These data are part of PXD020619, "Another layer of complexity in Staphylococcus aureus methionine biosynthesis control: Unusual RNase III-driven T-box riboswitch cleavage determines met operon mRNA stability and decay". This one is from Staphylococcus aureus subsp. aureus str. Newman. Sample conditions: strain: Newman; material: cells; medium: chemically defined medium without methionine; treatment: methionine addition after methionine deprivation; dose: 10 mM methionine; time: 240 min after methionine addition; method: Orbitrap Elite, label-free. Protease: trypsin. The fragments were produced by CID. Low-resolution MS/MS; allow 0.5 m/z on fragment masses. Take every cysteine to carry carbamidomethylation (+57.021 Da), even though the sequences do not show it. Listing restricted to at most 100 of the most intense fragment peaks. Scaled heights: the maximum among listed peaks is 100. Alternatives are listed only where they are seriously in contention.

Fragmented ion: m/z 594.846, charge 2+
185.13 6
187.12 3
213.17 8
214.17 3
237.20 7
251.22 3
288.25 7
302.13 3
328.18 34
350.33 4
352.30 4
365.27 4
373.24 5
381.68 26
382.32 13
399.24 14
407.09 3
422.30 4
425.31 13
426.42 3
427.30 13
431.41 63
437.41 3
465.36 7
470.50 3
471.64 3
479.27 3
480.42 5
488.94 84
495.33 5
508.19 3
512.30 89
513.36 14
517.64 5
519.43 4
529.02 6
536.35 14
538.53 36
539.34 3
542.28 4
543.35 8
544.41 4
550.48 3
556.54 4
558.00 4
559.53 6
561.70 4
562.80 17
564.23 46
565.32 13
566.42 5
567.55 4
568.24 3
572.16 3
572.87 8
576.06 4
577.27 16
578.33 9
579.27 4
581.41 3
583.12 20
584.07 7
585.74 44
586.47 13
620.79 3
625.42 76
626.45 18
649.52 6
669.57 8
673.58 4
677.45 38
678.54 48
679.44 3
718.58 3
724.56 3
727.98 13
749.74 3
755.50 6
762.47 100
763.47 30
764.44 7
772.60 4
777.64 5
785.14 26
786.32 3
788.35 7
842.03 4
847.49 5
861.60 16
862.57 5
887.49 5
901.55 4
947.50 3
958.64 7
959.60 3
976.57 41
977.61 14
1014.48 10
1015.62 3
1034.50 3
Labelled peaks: y2 (288.25) | y3 (425.31) | y4 (512.30) | y5 (625.42) | y6 (762.47) | y6++ (381.68) | y7 (861.60) | y7++ (431.41) | y8 (976.57) | y8++ (488.94) | y9++ (538.53) | b2 (213.17) | b3 (328.18) | b4 (427.30) | b5 (564.23) | b6 (677.45) | b8 (901.55) | b9 (1014.48) | y4-NH3 (495.33) | y8-H2O (958.64) | a2 (185.13) | a4 (399.24) | a5 (536.35) | prec-H2O++ (585.74) | y3 iso1 (426.42) | y4 iso1 (513.36) | b5 iso1 (565.32) | y5 iso1 (626.45) | y6 iso1 (763.47) | y7 iso1 (862.57) | y8 iso1 (977.61) | b9 iso1 (1015.62)
Candidate sequences:
1) IVDVHISHLR (prob. 99%)
Modified residues: none
Chemical formula: C53H89N17O14
Share of listed intensity explained: 68%
Bonds covered: 9 of 9
Protein: Alkaline phosphatase synthesis transcriptional regulatory protein (phoP, A0A0H3KGZ9)
Position in protein: 196-205
Measured neutral mass: 1187.677 Da
Order not fixed by the main ion series: none